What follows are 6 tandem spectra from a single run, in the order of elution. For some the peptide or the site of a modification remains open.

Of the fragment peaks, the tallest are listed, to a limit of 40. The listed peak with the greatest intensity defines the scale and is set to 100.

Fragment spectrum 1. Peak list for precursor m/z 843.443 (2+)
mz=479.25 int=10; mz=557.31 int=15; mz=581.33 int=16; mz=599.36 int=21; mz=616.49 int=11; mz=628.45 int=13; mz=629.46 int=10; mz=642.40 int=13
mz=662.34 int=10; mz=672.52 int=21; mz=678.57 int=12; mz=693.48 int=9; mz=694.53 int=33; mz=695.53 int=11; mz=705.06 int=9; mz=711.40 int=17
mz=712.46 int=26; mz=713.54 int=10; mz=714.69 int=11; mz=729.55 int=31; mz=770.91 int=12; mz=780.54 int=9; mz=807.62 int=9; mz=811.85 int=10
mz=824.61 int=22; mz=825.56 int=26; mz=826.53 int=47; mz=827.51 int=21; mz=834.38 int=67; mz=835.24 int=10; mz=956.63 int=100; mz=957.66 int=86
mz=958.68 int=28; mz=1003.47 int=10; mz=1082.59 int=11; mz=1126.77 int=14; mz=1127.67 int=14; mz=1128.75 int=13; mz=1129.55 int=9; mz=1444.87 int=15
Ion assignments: 557.31 is y5 | 599.36 is b6-NH3 | 616.49 is b6 | 628.45 is y6 | 711.40 is b7-H2O | 712.46 is b7-NH3 | 713.54 is b7-NH3 13C | 729.55 is b7 | 826.53 is b8 | 827.51 is b8 13C | 834.38 is precursor-H2O^2+ | 956.63 is y9 | 1126.77 is y11
Peptide call: QLSTEGLPAC[+57.0215]APSVVR with an M+1 precursor (prob. 90%)
Mods: carbamidomethylation on C10; Cleavages seen: 6 of 15; Source protein: Dual oxidase 1 (DUOX1, Q9NRD9); Residues: 570-585

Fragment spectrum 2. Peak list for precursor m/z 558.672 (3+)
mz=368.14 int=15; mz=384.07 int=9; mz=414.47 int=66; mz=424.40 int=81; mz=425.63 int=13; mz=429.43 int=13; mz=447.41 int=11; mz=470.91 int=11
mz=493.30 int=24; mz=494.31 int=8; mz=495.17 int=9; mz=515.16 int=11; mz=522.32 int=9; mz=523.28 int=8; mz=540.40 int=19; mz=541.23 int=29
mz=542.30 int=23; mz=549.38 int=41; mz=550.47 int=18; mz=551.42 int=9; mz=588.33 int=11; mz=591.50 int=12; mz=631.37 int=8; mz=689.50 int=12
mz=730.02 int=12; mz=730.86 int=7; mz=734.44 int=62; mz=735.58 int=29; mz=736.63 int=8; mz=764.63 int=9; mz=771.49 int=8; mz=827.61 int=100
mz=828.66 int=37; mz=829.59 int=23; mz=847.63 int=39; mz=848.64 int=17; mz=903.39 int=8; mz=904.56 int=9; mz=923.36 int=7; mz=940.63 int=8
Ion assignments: 368.14 is b8^2+ | 414.47 is y8^2+ | 424.40 is b9^2+ | 447.41 is y4 | 470.91 is y9^2+ | 493.30 is b6 | 494.31 is b6 13C | 522.32 is b11^2+ | 588.33 is b7-H2O | 591.50 is y11^2+ | 631.37 is y6 | 734.44 is b8 | 735.58 is b8 13C | 764.63 is b16^2+ | 827.61 is y8 | 828.66 is y8 13C | 847.63 is b9 | 848.64 is b9 13C | 940.63 is y9
Peptide call: PVGPAALQLPVALNSVK (prob. 90%)
Mods: none; Cleavages seen: 6 of 16; Source protein: Envoplakin (EVPL, Q92817); Residues: 598-614

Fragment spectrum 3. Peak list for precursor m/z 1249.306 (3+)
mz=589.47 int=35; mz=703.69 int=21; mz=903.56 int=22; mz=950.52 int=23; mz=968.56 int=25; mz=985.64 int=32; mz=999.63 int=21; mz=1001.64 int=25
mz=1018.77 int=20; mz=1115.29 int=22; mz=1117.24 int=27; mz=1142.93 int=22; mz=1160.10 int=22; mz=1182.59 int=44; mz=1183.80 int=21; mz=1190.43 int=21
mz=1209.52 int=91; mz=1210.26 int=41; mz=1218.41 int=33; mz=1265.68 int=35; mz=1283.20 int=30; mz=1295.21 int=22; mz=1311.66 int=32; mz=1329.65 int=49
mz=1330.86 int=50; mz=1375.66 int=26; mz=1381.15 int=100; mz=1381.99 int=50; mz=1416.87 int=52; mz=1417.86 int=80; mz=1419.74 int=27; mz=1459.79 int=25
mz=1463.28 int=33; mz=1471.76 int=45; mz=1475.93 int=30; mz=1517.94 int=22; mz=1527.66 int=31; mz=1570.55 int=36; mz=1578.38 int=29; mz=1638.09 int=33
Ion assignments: 589.47 is y5 | 703.69 is y6 | 903.56 is y8 | 985.64 is b8 | 1001.64 is y9-NH3 | 1018.77 is y9 or y18^2+ | 1209.52 is b20^2+ or y21^2+ | 1283.20 is y22^2+ | 1329.65 is y12 | 1381.15 is y24^2+ | 1416.87 is y13 | 1517.94 is y26-H2O^2+ | 1570.55 is y27^2+
Peptide call: TYNDLSQYPVFPWVLQ[+0.9840]DYVSPTLDLSNPAVFR (prob. 40%) or TYNDLSQYPVFPWVLQDYVSPTLDLSNPAVFR with an M+1 precursor (prob. 40%)

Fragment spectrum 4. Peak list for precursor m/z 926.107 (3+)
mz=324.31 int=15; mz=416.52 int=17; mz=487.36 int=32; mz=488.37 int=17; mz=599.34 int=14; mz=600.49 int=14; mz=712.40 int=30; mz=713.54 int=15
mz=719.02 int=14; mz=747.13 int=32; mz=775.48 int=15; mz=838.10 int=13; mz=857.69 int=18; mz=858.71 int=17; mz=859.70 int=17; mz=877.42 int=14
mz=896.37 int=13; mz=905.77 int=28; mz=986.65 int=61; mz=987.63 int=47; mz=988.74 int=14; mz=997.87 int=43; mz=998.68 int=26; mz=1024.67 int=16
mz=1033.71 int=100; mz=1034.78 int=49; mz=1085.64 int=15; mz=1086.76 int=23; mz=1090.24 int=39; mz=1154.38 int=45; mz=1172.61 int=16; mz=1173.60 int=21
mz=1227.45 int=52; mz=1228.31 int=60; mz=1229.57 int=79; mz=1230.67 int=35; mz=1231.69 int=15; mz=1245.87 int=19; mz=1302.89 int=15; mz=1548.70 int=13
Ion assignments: 324.31 is b2 | 416.52 is y3 | 487.36 is y4 | 599.34 is b4 | 600.49 is y5 | 712.40 is b5 | 713.54 is b5 13C | 857.69 is y7 | 877.42 is y15^2+ | 896.37 is b15^2+ | 986.65 is y8 | 987.63 is y8 13C | 997.87 is y17^2+ | 1085.64 is y9 | 1172.61 is y10 | 1227.45 is y21^2+ | 1229.57 is y11 | 1230.67 is y11 13C
Peptide call: YC[+57.0215]M[+15.9949]QLAQIQEMIGSVEEQLAQLR + a sodium ion in place of a proton (+21.982 Da) (site open) (prob. 80%) or YC[+57.0215]MQLAQIQEM[+15.9949]IGSVEEQLAQLR with a sodium ion in place of a proton (+21.982 Da) (unlocalised) (prob. 5%)
Source protein: Keratin, type I cytoskeletal 14 (KRT14, P02533); Residues: 366-388

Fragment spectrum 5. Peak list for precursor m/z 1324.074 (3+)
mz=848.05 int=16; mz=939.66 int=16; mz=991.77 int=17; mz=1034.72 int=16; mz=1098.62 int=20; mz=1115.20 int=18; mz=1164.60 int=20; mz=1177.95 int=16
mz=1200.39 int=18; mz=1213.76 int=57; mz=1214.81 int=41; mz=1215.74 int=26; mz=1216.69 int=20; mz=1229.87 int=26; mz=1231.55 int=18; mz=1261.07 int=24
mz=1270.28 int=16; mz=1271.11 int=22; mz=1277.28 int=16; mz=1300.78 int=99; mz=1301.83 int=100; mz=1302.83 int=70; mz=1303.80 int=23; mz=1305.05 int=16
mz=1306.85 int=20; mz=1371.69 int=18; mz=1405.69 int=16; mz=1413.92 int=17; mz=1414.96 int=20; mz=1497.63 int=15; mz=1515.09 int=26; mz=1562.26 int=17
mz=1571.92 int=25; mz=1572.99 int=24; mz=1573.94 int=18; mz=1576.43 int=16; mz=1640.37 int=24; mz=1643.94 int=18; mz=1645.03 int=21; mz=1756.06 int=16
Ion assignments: 991.77 is b9 | 1098.62 is y10-H2O or b20-H2O^2+ | 1164.60 is b21^2+ | 1213.76 is y11 | 1214.81 is y11 13C | 1300.78 is y12 | 1301.83 is y12 13C | 1413.92 is y13 | 1515.09 is y14 | 1571.92 is y15 | 1572.99 is y15 13C | 1640.37 is b31^2+ | 1756.06 is y17
Peptide call: VTVHQLLEAGIIDQQLLDQVLAGTISPEALLLMDGVR with an M+1 precursor (prob. 85%)
Mods: none; Cleavages seen: 9 of 36; Source protein: Epiplakin (EPPK1, P58107); Residues: 887-923

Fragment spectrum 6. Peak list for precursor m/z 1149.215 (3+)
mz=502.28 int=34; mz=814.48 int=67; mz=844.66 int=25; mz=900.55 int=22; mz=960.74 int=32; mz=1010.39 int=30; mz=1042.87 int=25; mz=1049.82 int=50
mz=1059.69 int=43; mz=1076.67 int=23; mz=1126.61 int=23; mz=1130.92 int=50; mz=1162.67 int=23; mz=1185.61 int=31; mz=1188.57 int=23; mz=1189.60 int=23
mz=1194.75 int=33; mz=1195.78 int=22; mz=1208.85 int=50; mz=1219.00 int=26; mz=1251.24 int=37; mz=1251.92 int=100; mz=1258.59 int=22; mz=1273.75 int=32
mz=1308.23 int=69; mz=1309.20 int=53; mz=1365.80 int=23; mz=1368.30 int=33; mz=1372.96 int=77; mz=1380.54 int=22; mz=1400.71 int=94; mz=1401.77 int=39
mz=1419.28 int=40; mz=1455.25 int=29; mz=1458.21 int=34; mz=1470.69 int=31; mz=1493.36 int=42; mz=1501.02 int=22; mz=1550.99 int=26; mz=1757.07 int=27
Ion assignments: 1076.67 is y19^2+ | 1188.57 is b11-H2O | 1251.24 is y22^2+ | 1365.80 is y12 | 1501.02 is y27^2+
Peptide call: LDTNSDGQLDFSEFLNLIGGLAM[+15.9949]AC[+57.0215]HDSFLK with an M+1 precursor (prob. 30%) or LDTNSDGQLDFSEFLN[+0.9840]LIGGLAM[+15.9949]AC[+57.0215]HDSFLK (prob. 15%) or LDTNSDGQ[+0.9840]LDFSEFLNLIGGLAM[+15.9949]AC[+57.0215]HDSFLK (prob. 10%)

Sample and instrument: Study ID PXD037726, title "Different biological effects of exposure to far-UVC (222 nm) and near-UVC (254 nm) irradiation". The sample was prepared from Homo sapiens. Recorded for this sample: strain: reconstructed human skin (full-thickness, in vitro); material: epidermis; treatment: unirradiated control; time: 0 hour. Peptides were produced with trypsin as the protease. For these measurements the instrument was LTQ Orbitrap Velos and fragmentation was done by CID. The fragment scans are low resolution (about ±0.5 m/z).